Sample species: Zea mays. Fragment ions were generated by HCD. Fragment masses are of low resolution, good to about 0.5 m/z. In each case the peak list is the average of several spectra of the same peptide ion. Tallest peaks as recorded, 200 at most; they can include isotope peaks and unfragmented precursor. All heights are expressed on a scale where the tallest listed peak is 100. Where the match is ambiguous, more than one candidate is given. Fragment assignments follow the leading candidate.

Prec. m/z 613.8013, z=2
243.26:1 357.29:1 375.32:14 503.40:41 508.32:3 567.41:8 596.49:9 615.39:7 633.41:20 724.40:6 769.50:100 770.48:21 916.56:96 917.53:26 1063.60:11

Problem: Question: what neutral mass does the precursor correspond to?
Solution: With 1.00728 as the proton mass, (m/z − 1.00728) × 2 = 1225.588 Da.

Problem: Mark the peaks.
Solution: 769.50 [y6], 916.56 [y7], 503.40 [y4], 917.53 [y7 iso1], 770.48 [y6 iso1], 375.32 [y3], 1063.60 [y8], 567.41 [a4], 724.40 [b5], 357.29 [y3-H2O]

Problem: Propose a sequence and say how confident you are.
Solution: YFFHEQISR
Estimated confidence: firm, 99%
Other candidates: none in contention